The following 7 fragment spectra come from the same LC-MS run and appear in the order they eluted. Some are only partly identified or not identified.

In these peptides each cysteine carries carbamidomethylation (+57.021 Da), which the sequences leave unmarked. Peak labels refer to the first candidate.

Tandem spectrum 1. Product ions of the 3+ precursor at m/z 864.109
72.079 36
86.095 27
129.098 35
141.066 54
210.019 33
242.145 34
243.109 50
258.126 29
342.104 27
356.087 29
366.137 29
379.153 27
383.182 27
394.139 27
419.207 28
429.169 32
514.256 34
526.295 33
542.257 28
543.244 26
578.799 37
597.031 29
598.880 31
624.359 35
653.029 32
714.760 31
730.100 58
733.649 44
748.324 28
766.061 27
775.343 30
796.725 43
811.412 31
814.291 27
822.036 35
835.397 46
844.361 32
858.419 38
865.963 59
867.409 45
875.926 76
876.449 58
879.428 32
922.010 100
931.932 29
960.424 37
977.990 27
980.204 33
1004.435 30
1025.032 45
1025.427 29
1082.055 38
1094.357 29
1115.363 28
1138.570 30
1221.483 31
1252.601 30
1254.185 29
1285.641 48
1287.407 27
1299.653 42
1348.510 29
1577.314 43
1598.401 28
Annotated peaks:
mz,ion
72.079,immonium V
86.095,immonium L/I
429.169,b5
542.257,b6
858.419,precursor-NH3+++
875.926,y19++
879.428,b10-H2O
1025.032,y22++
ID: GEGGQIGLQGPGLSVSGPQGHLESGSGK - 0.60; something unlisted - 0.40
Measured neutral mass: 2589.305 Da

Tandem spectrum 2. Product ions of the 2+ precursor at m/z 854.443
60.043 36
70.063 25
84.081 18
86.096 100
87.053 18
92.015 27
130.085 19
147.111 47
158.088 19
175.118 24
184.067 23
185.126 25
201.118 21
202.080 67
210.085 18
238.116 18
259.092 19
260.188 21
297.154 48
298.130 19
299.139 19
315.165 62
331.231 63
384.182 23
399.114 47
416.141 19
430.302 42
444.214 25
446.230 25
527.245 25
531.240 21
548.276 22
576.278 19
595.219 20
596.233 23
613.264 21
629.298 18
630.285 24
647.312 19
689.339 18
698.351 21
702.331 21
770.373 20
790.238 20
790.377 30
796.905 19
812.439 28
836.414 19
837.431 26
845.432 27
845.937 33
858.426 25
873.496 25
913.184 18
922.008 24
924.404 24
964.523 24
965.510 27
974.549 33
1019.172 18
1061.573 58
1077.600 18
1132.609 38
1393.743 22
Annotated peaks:
mz,ion
60.043,immonium S
84.081,immonium K-NH3
86.096,immonium L/I
130.085,y1-NH3
147.111,y1
184.067,b2-H2O
185.126,int. AL
202.080,b2
297.154,b3-H2O
315.165,b3
331.231,y3
430.302,y4
548.276,a6
576.278,b6
629.298,b7-H2O
630.285,b7-NH3
647.312,b7
845.432,precursor-H2O++
845.937,precursor-NH3++
873.496,y8
974.549,y9
1061.573,y10
1132.609,y11
1393.743,y14
ID: NSLGGFASTQDTVVALK - 0.99
Backbone bonds with an ion: 9 of 16
Measured neutral mass: 1706.871 Da

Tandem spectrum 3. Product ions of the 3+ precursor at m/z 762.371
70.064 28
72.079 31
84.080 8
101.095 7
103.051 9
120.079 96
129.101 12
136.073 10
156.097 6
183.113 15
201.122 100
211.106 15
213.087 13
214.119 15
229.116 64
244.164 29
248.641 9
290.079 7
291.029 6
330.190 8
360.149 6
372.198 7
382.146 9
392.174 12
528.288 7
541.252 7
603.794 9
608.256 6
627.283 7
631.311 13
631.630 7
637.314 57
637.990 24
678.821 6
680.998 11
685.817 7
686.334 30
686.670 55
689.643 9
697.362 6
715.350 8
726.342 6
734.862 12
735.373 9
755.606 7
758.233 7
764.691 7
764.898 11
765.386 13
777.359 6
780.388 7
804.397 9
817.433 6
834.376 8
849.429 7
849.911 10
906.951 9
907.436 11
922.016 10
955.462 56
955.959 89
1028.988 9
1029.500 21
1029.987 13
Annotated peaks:
mz,ion
70.064,immonium P
72.079,immonium V
84.080,immonium K-NH3
120.079,immonium F
129.101,y1-H2O
136.073,immonium Y
201.122,a2
211.106,b2-H2O
213.087,int. PD
229.116,b2
244.164,y2
528.288,y4
603.794,y11++
686.334,y18+++
686.670,y18+++ isotope
726.342,y13-NH3++
734.862,y13++
780.388,y6
849.429,y15++
906.951,y16++
955.462,y17++
955.959,y17++ isotope
1028.988,y18++
ID: EVFPDTQVYAALGNHDFHPK - 0.90
Backbone bonds with an ion: 9 of 19
Measured neutral mass: 2284.091 Da

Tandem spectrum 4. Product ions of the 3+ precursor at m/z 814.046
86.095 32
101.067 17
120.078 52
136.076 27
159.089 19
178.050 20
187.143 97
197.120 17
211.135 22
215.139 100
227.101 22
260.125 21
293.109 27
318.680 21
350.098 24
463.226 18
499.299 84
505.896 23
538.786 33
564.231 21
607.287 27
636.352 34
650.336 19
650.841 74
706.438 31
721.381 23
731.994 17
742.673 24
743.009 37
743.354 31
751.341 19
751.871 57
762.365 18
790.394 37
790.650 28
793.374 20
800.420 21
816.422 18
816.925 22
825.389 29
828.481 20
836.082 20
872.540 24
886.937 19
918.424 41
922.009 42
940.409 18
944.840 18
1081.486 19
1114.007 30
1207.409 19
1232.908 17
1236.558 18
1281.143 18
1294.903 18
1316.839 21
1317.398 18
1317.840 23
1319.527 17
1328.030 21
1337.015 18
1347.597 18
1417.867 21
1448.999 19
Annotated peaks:
mz,ion
86.095,immonium L/I
120.078,immonium F
187.143,a2
215.139,b2
318.680,y5++
499.299,y4
636.352,y5
650.841,y11++
742.673,y18+++
743.009,y18+++ isotope
743.354,y13-NH3++
751.871,y13++
825.389,y14++
918.424,y15++
ID: TLFDQWM[Oxidation]SDPENNPIHPNLR - 0.90
Backbone bonds with an ion: 7 of 19
Measured neutral mass: 2439.116 Da

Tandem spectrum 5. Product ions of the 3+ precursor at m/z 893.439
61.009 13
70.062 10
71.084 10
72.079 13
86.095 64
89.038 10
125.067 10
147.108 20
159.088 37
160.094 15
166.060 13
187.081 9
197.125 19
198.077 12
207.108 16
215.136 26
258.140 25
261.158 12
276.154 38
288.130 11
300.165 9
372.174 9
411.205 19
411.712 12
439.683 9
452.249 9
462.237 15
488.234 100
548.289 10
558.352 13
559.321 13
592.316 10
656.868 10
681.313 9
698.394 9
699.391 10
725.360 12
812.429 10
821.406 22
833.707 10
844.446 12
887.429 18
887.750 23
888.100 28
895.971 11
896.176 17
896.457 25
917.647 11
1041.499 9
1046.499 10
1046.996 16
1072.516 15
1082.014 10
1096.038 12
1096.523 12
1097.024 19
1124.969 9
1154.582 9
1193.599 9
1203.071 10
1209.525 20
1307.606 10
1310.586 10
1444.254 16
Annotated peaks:
mz,ion
72.079,immonium V
86.095,immonium L/I
197.125,int. VP
215.136,a2
258.140,y2-H2O
261.158,int. FI
276.154,y2
372.174,b3
411.205,y7++
452.249,int. EPKP
488.234,y4
821.406,y7
887.429,precursor-H2O+++
887.750,precursor-NH3+++
1041.499,y18++
1046.499,b18++
1046.996,b18++ isotope
1096.038,b19++
1096.523,y19-H2O++
1097.024,y19-NH3++
1209.525,y11
1310.586,y12
ID: EIEPKPDFILWTGDDTPHVPDEK - 0.90
Backbone bonds with an ion: 8 of 22
Measured neutral mass: 2677.295 Da

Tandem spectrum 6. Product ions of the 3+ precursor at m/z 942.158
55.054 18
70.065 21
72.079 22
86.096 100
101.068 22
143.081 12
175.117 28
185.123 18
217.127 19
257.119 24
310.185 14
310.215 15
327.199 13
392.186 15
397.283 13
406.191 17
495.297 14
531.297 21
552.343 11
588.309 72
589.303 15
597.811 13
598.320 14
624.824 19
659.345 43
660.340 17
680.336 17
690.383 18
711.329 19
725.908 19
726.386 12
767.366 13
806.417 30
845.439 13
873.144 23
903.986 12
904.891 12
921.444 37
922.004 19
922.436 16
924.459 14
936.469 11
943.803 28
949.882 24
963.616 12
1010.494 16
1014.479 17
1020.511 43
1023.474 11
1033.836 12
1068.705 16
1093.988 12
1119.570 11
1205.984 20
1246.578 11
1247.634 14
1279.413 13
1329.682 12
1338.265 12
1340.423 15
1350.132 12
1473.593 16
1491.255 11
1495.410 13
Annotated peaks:
mz,ion
70.065,immonium P
72.079,immonium V
86.096,immonium L/I
175.117,y1
310.215,b3-H2O
531.297,y4
552.343,b5-H2O
588.309,y5
659.345,y6
806.417,y7
921.444,y8
1020.511,y9
1119.570,y10
1247.634,y11
ID: LLTIELNPDNAAIAQQVVDFAGLQDR - 0.90
Backbone bonds with an ion: 9 of 25
Measured neutral mass: 2823.452 Da

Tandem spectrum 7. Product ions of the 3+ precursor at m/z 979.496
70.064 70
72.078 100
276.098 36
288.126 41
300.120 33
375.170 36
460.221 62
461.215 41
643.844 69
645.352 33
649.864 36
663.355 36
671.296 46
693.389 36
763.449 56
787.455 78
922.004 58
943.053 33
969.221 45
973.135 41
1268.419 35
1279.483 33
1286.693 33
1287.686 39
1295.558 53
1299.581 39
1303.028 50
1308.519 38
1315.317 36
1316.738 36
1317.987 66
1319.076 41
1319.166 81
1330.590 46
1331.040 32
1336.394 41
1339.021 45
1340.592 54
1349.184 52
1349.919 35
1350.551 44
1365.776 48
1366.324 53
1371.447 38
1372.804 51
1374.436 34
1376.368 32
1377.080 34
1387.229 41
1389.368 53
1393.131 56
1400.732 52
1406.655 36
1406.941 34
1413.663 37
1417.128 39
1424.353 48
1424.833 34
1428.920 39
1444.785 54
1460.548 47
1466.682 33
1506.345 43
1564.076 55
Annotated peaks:
mz,ion
70.064,immonium P
72.078,immonium V
276.098,b3
460.221,b5
643.844,y12++
693.389,y13++
787.455,y7
1286.693,y12
1287.686,y12 isotope
ID: SGMALMEVNLLSGFTVPSDSLPLSETLK - 0.60; something unlisted - 0.40
Measured neutral mass: 2935.466 Da

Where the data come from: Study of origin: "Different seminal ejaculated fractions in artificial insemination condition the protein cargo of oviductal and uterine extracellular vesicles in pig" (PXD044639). Source species: Sus scrofa domesticus. The sample: strain: Large White x Landrace crossbred sows; time: day 6 after onset of estrus or insemination; method: Agilent 6550 Q-TOF, reversed-phase C18, positive ESI, auto MS/MS. The digest was prepared with trypsin. Fragmentation was carried out by CID.